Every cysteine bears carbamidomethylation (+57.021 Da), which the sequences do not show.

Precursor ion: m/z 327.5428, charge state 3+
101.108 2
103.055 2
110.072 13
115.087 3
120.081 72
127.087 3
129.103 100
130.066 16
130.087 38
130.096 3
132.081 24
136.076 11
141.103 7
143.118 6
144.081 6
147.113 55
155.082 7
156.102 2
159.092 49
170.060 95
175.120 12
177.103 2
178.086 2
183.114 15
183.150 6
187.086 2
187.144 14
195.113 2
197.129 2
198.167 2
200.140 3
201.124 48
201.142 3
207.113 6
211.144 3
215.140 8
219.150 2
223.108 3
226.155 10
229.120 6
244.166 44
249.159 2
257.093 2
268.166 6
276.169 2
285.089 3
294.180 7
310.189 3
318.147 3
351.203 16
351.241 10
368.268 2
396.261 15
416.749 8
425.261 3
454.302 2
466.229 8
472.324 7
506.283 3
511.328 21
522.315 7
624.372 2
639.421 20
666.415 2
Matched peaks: 101.108 -> imm(K) | 129.103 -> y1-18 | 130.087 -> y1-17 | 147.113 -> y1 | 201.124 -> a2 | 226.155 -> y2-18 | 229.120 -> b2 | 244.166 -> y2 | 268.166 -> internal GPL | 396.261 -> internal IKGP | 425.261 -> y8-18^2 | 454.302 -> y4 | 511.328 -> y5 | 624.372 -> b6 | 639.421 -> y6
Candidate: LDIKGPLPK - 0.99
Mods: none
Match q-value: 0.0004
From protein: NADH-cytochrome b5 reductase 2 (mcr-1, Q7SFY2)
Neutral mass: 979.607 Da
Residues whose order the peaks leave open: L1-D2

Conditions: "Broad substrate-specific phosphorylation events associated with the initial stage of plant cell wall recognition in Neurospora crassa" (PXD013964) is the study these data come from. The sample is from Neurospora crassa. Experimental condition: strain: FGSC 2489; genotype: wild type; medium: Vogel's salts, pre-grown on 2% sucrose; treatment: cellobiose; dose: 0.5%; time: 2 minute. Digestion protease: trypsin. The instrument was Q Exactive.